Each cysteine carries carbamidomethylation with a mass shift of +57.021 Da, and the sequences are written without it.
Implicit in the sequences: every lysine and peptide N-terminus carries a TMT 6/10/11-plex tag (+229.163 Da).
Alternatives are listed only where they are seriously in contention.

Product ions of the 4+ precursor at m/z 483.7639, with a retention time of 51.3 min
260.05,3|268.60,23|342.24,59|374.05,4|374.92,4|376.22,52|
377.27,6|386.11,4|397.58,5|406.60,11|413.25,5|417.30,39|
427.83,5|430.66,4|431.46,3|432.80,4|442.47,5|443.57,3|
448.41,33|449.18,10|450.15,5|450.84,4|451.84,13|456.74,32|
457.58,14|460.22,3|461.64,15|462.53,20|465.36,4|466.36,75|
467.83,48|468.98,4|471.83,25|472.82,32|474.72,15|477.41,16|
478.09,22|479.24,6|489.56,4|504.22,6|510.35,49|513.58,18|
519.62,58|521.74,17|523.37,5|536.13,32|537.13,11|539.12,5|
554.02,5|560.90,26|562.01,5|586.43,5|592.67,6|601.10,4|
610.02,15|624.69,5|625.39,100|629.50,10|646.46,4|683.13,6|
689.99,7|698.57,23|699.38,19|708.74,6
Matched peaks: 376.22 [y1], 536.13 [y2], 342.24 [y3²⁺], 456.74 [y5²⁺], 560.90 [b7²⁺], 625.39 [b8²⁺], 417.30 [b8³⁺], 466.36 [b9³⁺], 519.62 [b10³⁺], 377.27 [y1 M+1], 537.13 [y2 M+1]
Suggested sequence: RQHPCLVEFCK
Match confidence: high, 95%
Modified residues: only the fixed ones
Chemical formula: C79[13C]8H140N22[15N]2O21S2
Monoisotopic mass: 1931.0275 Da
Error: -0.5 ppm
Backbone bonds with an ion: 5 of 10
Protein's organism: Mus musculus
Measured neutral mass: 1931.026 Da

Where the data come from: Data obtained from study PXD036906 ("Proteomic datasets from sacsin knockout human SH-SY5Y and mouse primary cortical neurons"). Sampled organism(s): Mus musculus. Proteolysis: trypsin. Fragmentation was done with CID. Fragment masses are of low resolution, good to about 0.5 m/z.